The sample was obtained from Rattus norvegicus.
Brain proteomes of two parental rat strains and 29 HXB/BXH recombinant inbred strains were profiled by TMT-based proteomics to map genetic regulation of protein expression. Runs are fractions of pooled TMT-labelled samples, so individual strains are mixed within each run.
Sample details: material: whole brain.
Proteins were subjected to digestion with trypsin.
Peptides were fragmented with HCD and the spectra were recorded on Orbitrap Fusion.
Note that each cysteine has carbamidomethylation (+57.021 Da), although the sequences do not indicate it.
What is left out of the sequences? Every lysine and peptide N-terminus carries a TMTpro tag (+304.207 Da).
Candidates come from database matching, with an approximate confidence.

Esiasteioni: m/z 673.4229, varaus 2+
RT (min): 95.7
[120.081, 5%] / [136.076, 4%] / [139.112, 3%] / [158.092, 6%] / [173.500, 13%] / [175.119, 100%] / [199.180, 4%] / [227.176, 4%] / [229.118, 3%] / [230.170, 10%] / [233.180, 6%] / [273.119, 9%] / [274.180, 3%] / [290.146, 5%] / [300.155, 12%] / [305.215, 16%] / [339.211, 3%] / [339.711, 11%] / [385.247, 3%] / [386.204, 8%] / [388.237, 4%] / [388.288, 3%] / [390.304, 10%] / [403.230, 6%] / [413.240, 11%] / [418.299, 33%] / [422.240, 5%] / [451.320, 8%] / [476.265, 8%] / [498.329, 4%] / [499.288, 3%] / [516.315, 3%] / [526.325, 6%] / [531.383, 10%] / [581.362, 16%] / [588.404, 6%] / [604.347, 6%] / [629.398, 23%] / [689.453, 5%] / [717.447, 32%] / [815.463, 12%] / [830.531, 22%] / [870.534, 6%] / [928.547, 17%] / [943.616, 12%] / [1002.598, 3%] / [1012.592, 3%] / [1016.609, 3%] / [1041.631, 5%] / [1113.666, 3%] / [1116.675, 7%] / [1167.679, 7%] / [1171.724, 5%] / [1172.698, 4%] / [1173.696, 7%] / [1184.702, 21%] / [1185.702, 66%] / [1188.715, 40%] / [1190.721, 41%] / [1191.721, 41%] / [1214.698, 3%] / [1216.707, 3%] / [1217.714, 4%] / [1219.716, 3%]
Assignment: LLGELLLDR
Match confidence: likely
Close rivals: LLGELILDR [unlikely]
Mass alone cannot separate the I and L versions.
Observed mass: 1344.831 Da
Peaks accounted for for the first candidate:
[120.081, 5%] (?) / [136.076, 4%] (?) / [139.112, 3%] (?) / [158.092, 6%] (y1-NH3) / [173.500, 13%] (?) / [175.119, 100%] (y1) / [199.180, 4%] (int(LL-CO)) / [227.176, 4%] (int(LL)) / [229.118, 3%] (int(LD)) / [230.170, 10%] (?) / [233.180, 6%] (?) / [273.119, 9%] (y2-NH3) / [274.180, 3%] (?) / [290.146, 5%] (y2) / [300.155, 12%] (int(LGE)) / [305.215, 16%] (intact tag) / [339.211, 3%] (?) / [339.711, 11%] (?) / [385.247, 3%] (?) / [386.204, 8%] (y3-NH3) / [388.237, 4%] (?) / [388.288, 3%] (?) / [390.304, 10%] (a1) / [403.230, 6%] (y3) / [413.240, 11%] (int(LGEL)) / [418.299, 33%] (b1) / [422.240, 5%] (?) / [451.320, 8%] (?) / [476.265, 8%] (?) / [498.329, 4%] (?) / [499.288, 3%] (y4-NH3) / [516.315, 3%] (y4) / [526.325, 6%] (?) / [531.383, 10%] (b2) / [581.362, 16%] (?) / [588.404, 6%] (b3) / [604.347, 6%] (?) / [629.398, 23%] (y5) / [689.453, 5%] (a4) / [717.447, 32%] (b4) / [815.463, 12%] (y7) / [830.531, 22%] (b5) / [870.534, 6%] (?) / [928.547, 17%] (y8) / [943.616, 12%] (b6) / [1002.598, 3%] (?) / [1012.592, 3%] (?) / [1016.609, 3%] (?) / [1041.631, 5%] (?) / [1113.666, 3%] (?) / [1116.675, 7%] (?) / [1167.679, 7%] (?) / [1171.724, 5%] (b8) / [1172.698, 4%] (?) / [1173.696, 7%] (?) / [1184.702, 21%] (?) / [1185.702, 66%] (?) / [1188.715, 40%] (?) / [1190.721, 41%] (?) / [1191.721, 41%] (?) / [1214.698, 3%] (?) / [1216.707, 3%] (?) / [1217.714, 4%] (?) / [1219.716, 3%] (?)